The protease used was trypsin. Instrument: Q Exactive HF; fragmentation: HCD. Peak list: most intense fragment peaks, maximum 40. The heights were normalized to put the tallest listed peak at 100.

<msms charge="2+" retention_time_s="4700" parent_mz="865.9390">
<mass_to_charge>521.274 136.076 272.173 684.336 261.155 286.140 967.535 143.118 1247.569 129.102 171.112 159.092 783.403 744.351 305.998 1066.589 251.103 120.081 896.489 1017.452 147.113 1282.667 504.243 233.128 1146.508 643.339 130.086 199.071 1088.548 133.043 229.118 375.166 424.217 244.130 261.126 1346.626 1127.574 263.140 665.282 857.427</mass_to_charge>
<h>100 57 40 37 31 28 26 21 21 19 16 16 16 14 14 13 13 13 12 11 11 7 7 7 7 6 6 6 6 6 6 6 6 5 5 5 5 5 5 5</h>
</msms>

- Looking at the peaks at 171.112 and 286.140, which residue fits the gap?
  A residue mass of 115.027, that of aspartate (D), matches the observed gap of 115.028.

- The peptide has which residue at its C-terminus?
  The residue is lysine (K).

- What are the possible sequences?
  GLDYSEVAIVYPYNK [99%]

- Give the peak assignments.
  - y1-H2O, 129.10
- y1-NH3, 130.09
- immonium Y, 136.08
- a2, 143.12
- y1, 147.11
- b2, 171.11
- int. LD, 229.12
- int. YP-CO, 233.13
- y2-NH3, 244.13
- int. YS, 251.10
- int. YP, 261.13
- y2, 261.16
- int. VY, 263.14
- b3, 286.14
- int. PYN, 375.17
- y3, 424.22
- y4-NH3, 504.24
- y4, 521.27
- b6, 665.28
- y5, 684.34
- y6, 783.40
- precursor-NH3++, 857.43
- y7, 896.49
- y8, 967.54
- y9, 1066.59
- y11, 1282.67

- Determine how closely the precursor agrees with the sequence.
  The m/z should be 865.9354 in theory, so the error is +4.1 ppm.

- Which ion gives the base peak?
  Identity of m/z 521.274: y4 - the last 4 residues (PYNK), charge 1+.

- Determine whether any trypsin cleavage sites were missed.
  None.

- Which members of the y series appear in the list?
  y1, y2, y3, y4, y5, y6, y7, y8, y9 and y11.